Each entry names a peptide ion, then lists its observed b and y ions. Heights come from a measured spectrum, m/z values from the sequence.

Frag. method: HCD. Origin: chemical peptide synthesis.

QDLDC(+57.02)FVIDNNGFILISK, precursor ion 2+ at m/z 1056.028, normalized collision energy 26
```text
- 147.1128 <7> (y1)
- 234.1448 <62> (y2)
- 244.0928 <15> (b2)
- 347.2289 <32> (y3)
- 357.1768 <17> (b3)
- 460.3130 <44> (y4)
- 472.2038 <24> (b4)
- 573.3970 <17> (y5)
- 632.2344 <11> (b5)
- 720.4655 <3> (y6)
- 777.4869 <11> (y7)
- 779.3029 <20> (b6)
- 878.3713 <39> (b7)
- 891.5298 <10> (y8)
- 934.4847 <2> (y16++)
- 991.4553 <18> (b8)
- 1005.5728 <24> (y9)
- 1106.4823 <7> (b9)
- 1120.5997 <93> (y10)
- 1233.6837 <100> (y11)
- 1332.7522 <43> (y12)
- 1479.8206 <15> (y13)
- 1538.6581 <2> (b13)
- 1639.8512 <3> (y14)
```

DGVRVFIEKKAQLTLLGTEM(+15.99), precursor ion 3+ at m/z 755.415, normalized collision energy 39
```text
- 166.0532 <100> (y1)
- 173.0557 <2> (b2)
- 272.1241 <2> (b3)
- 295.0958 <11> (y2)
- 396.1435 <4> (y3)
- 428.2252 <9> (b4)
- 527.2936 <7> (b5)
- 586.8430 <5> (b10++)
- 622.3615 <7> (b11++)
- 674.3621 <16> (b6)
- 686.3908 <7> (b12++)
- 742.9328 <9> (b13++)
- 787.4461 <19> (b7)
- 793.4567 <10> (b14++)
- 849.9987 <11> (b15++)
- 906.5407 <4> (b16++)
- 916.4887 <27> (b8)
- 1044.5836 <13> (b9)
- 1172.6786 <3> (b10)
```

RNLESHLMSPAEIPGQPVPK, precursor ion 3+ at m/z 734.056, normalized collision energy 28
```text
- 147.1128 <5> (y1)
- 244.1656 <43> (y2)
- 361.7134 <7> (y7++)
- 369.1881 <62> (b6++)
- 425.7301 <67> (b7++)
- 440.2867 <14> (y4)
- 491.2504 <36> (b8++)
- 513.2780 <7> (b4)
- 534.7664 <60> (b9++)
- 566.8217 <26> (y11++)
- 600.3100 <7> (b5)
- 610.3377 <5> (y12++)
- 618.8113 <19> (b11++)
- 683.3326 <83> (b12++)
- 722.4196 <100> (y7)
- 737.3689 <31> (b6)
- 739.8746 <52> (b13++)
- 835.5036 <12> (y8)
- 850.4530 <12> (b7)
- 880.9410 <14> (b16++)
- 964.5462 <12> (y9)
- 979.0016 <10> (b18++)
- 981.4935 <17> (b8)
- 1035.5834 <10> (y10)
- 1068.5255 <26> (b9)
- 1132.6361 <40> (y11)
- 1219.6681 <21> (y12)
- 1350.7086 <14> (y13)
- 1478.7421 <7> (b13)
```

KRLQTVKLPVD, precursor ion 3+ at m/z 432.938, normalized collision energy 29
```text
- 134.0448 <100> (y1)
- 199.6473 <3> (b3++)
- 233.1132 <17> (y2)
- 263.6766 <3> (b4++)
- 285.2033 <2> (b2)
- 314.2005 <3> (b5++)
- 330.1660 <36> (y3)
- 363.7347 <7> (b6++)
- 398.2874 <2> (b3)
- 427.7822 <22> (b7++)
- 443.2500 <7> (y4)
- 484.3242 <81> (b8++)
- 526.3460 <19> (b4)
- 532.8506 <34> (b9++)
- 571.3450 <19> (y5)
- 582.3848 <41> (b10++)
- 584.8561 <8> (y10++)
- 627.3937 <2> (b5)
- 670.4134 <5> (y6)
- 726.4621 <12> (b6)
- 771.4611 <5> (y7)
- 854.5571 <5> (b7)
- 967.6411 <5> (b8)
```

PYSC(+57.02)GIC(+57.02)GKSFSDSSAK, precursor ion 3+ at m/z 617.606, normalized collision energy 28
```text
- 147.1128 <10> (y1)
- 218.1499 <2> (y2)
- 261.1234 <18> (b2)
- 348.1554 <5> (b3)
- 392.2140 <10> (y4)
- 507.2409 <2> (y5)
- 587.2639 <10> (y11++)
- 594.2729 <6> (y6)
- 672.3167 <9> (y13++)
- 678.2916 <6> (b6)
- 730.3027 <5> (b13++)
- 741.3414 <5> (y7)
- 752.3320 <13> (y14++)
- 795.8480 <100> (y15++)
- 828.3734 <17> (y8)
- 838.3222 <1> (b7)
- 877.3796 <44> (y16++)
- 956.4683 <2> (y9)
- 1013.4898 <6> (y10)
- 1173.5205 <6> (y11)
```

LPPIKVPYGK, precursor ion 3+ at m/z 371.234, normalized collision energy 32
```text
- 147.1128 <9> (y1)
- 204.1343 <38> (y2)
- 211.1441 <23> (b2)
- 232.6288 <18> (y4++)
- 308.1969 <8> (b3)
- 346.2105 <2> (y6++)
- 367.1976 <24> (y3)
- 402.7525 <2> (y7++)
- 451.2789 <22> (y8++)
- 464.2504 <100> (y4)
- 499.8053 <6> (y9++)
- 563.3188 <18> (y5)
- 691.4138 <27> (y6)
- 804.4978 <10> (y7)
- 901.5505 <5> (y8)
```

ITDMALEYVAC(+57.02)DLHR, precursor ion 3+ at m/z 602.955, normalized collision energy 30
```text
- 175.1190 <20> (y1)
- 215.1390 <43> (b2)
- 312.1779 <10> (y2)
- 330.1660 <13> (b3)
- 350.6634 <3> (y5++)
- 386.1819 <9> (y6++)
- 425.2619 <10> (y3)
- 517.2478 <15> (y8++)
- 532.2435 <13> (b5)
- 540.2889 <14> (y4)
- 581.7691 <12> (y9++)
- 638.3112 <20> (y10++)
- 673.8297 <22> (y11++)
- 700.3195 <33> (y5)
- 739.3500 <18> (y12++)
- 771.3566 <100> (y6)
- 774.3702 <3> (b7)
- 796.8634 <36> (y13++)
- 847.3873 <34> (y14++)
- 870.4250 <52> (y7)
- 1033.4884 <67> (y8)
- 1162.5310 <53> (y9)
- 1275.6150 <17> (y10)
```

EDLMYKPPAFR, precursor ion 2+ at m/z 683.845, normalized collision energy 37
```text
- 175.1190 <9> (y1)
- 245.0768 <41> (b2)
- 294.1686 <4> (y5++)
- 322.1874 <1> (y2)
- 358.1609 <33> (b3)
- 393.2245 <1> (y3)
- 489.2014 <2> (b4)
- 490.2773 <10> (y4)
- 505.2680 <1> (y8++)
- 587.3300 <100> (y5)
- 715.4250 <28> (y6)
- 878.4883 <36> (y7)
- 1009.5288 <13> (y8)
- 1122.6128 <2> (y9)
```

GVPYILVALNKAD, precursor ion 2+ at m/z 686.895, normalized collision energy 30
```text
- 134.0448 <7> (y1)
- 157.0972 <14> (b2)
- 205.0819 <13> (y2)
- 254.1499 <16> (b3)
- 333.1768 <23> (y3)
- 417.2133 <9> (b4)
- 447.2198 <40> (y4)
- 530.2973 <30> (b5)
- 560.3038 <41> (y5)
- 608.8505 <84> (y11++)
- 631.3409 <93> (y6)
- 643.3813 <20> (b6)
- 658.3846 <16> (y12++)
- 730.4094 <82> (y7)
- 843.4935 <100> (y8)
- 956.5775 <58> (y9)
- 1119.6409 <16> (y10)
- 1216.6936 <31> (y11)
```

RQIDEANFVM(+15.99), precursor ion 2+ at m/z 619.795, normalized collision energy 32
```text
- 166.0532 <65> (y1)
- 265.1216 <32> (y2)
- 285.1670 <2> (b2)
- 398.2510 <5> (b3)
- 412.1901 <6> (y3)
- 414.2039 <4> (b7++)
- 487.7382 <11> (b8++)
- 513.2780 <16> (b4)
- 642.3206 <17> (b5)
- 713.3577 <18> (b6)
- 827.4006 <100> (b7)
- 974.4690 <72> (b8)
- 1073.5375 <35> (b9)
```

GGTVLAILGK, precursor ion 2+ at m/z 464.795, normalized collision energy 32
```text
- 115.0502 <2> (b2)
- 147.1128 <8> (y1)
- 204.1343 <44> (y2)
- 216.0979 <21> (b3)
- 307.7154 <2> (y6++)
- 315.1663 <5> (b4)
- 317.2183 <46> (y3)
- 357.2496 <2> (y7++)
- 428.2504 <1> (b5)
- 430.3024 <20> (y4)
- 499.2875 <1> (b6)
- 501.3395 <52> (y5)
- 614.4236 <100> (y6)
- 713.4920 <20> (y7)
- 814.5397 <2> (y8)
```

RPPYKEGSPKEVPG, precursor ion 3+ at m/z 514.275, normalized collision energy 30
```text
- 173.0921 <100> (y2)
- 254.1611 <4> (b2)
- 272.1605 <2> (y3)
- 386.2110 <8> (b6++)
- 414.7218 <2> (b7++)
- 458.2378 <2> (b8++)
- 506.7642 <1> (b9++)
- 514.2772 <76> (b4)
- 570.8116 <10> (b10++)
- 635.3329 <25> (b11++)
- 642.3722 <7> (b5)
- 684.8671 <91> (b12++)
- 770.4043 <2> (y8)
- 771.4148 <2> (b6)
- 899.4469 <2> (y9)
- 915.4683 <3> (b8)
```

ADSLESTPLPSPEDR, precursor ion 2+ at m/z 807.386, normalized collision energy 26
```text
- 175.1190 <3> (y1)
- 187.0713 <1> (b2)
- 274.1034 <7> (b3)
- 290.1459 <2> (y2)
- 387.1874 <4> (b4)
- 455.7351 <1> (y8++)
- 516.2413 <18> (y4)
- 603.2733 <5> (y5)
- 700.3260 <45> (y6)
- 704.3098 <7> (b7)
- 813.4101 <3> (y7)
- 910.4629 <100> (y8)
- 914.4465 <3> (b9)
- 1011.4993 <13> (b10)
- 1098.5426 <22> (y10)
- 1227.5852 <10> (y11)
```

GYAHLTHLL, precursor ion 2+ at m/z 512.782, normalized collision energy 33
```text
- 132.1019 <9> (y1)
- 221.0921 <48> (b2)
- 245.1860 <39> (y2)
- 292.1292 <12> (b3)
- 367.2214 <44> (y6++)
- 382.2449 <26> (y3)
- 390.6930 <100> (b7++)
- 402.7400 <26> (y7++)
- 429.1881 <26> (b4)
- 447.2350 <22> (b8++)
- 483.2926 <24> (y4)
- 542.2722 <33> (b5)
- 596.3766 <24> (y5)
- 643.3198 <41> (b6)
- 733.4355 <25> (y6)
- 780.3787 <74> (b7)
- 804.4727 <23> (y7)
- 893.4628 <3> (b8)
```